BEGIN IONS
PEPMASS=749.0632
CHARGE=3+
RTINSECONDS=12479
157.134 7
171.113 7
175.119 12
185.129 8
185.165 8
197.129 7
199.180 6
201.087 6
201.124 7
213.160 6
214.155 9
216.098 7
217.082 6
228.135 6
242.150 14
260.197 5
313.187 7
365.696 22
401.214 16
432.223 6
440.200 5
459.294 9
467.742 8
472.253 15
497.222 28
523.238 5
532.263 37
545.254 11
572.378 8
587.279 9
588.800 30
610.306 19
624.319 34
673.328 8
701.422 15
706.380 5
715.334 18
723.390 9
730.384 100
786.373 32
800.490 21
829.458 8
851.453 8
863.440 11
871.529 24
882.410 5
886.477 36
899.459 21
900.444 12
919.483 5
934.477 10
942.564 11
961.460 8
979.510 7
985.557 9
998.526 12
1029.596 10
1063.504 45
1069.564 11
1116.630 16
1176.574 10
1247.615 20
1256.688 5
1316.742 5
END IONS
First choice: (cam)-LGHGLADAAAEIAVLAQDAPER
Posterior probability: 50%
Close rivals: LGH(cam)GLADAAAEIAVLAQDAPER (25%); LGHGLAD(cam)AAAEIAVLAQDAPER (5%)
The peaks do not settle the modification site.
Measured neutral mass: 2244.168 Da
Identified fragments (first sequence): b11++ at 532.26; b13++ at 624.32; y7 at 786.37; b12++ at 588.80; y8 at 899.46; y6 at 715.33; y3 at 401.21; y4 at 472.25; internal GLA at 242.15; y1 at 175.12; y9 at 998.53; b9 at 863.44; y10 at 1069.56; b10 at 934.48; y5 at 587.28; b10++ at 467.74; internal LAQ at 313.19; b1 at 171.11; b9++ at 432.22; b2 at 228.14

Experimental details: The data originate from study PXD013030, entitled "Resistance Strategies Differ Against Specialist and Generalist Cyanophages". The sample: organism: Synechococcus; treatment: cyanophage infection. Cleaved with trypsin. For these measurements the instrument was Q Exactive and fragmentation was done by HCD.